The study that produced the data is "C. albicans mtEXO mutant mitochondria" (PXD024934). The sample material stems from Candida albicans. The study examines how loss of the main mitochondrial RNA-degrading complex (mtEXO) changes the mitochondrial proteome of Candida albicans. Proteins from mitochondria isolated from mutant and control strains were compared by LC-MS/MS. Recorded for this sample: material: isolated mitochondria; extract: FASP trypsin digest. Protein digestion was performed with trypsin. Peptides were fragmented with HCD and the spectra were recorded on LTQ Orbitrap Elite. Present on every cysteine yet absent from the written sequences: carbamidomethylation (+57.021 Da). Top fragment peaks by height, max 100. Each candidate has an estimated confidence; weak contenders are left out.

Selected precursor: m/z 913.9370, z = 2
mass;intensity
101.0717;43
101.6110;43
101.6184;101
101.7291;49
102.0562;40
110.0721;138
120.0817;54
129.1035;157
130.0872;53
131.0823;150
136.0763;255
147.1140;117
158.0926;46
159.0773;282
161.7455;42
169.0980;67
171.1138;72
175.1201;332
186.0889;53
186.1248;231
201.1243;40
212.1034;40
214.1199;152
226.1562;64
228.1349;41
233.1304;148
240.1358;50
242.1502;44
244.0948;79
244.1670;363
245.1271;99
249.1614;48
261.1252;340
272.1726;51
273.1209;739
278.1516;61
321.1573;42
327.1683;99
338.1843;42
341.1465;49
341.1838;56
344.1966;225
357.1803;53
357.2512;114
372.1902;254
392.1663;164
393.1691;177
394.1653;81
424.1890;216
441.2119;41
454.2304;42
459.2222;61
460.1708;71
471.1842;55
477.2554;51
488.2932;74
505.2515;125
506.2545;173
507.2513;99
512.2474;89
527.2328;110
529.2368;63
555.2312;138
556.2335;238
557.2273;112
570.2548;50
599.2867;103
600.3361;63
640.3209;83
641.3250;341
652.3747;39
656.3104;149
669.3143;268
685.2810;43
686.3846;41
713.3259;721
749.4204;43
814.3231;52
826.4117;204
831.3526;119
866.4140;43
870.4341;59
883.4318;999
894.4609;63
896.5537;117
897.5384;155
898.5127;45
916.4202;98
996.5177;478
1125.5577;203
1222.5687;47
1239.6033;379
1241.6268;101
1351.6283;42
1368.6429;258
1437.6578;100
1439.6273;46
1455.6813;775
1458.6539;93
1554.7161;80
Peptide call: SANVSENELGLGGSSSYR
Conf.: 99%
Calculated monoisotopic mass: 1825.8442 Da
Precursor mass error: +8.3 ppm
Cleavages seen: 14 of 17
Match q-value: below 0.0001
Taxon: Candida albicans
Fragment ions:
102.0562	Imm-E
131.0823	a2
136.0763	Imm-Y
158.0926	y1-NH3
159.0773	b2
171.1138	int LG
175.1201	y1
186.0889	int AN
186.1248	int NV-CO
214.1199	int NV
228.1349	int GLG
244.0948	int EN
245.1271	a3
273.1209	b3
321.1573	y2-NH3
338.1843	y2
344.1966	a4
357.1803	int NEL
372.1902	b4
441.2119	b5-H2O
459.2222	b5
460.1708	int SENE
512.2474	y4
570.2548	b6-H2O
599.2867	y5
685.2810	b7-NH3
713.3259	y7
814.3231	b8-NH3
826.4117	y8
831.3526	b8
883.4318	y9
996.5177	y10
1125.5577	y11
1222.5687	y12-NH3
1239.6033	y12
1351.6283	y13-NH3
1368.6429	y13
1437.6578	y14-H2O
1455.6813	y14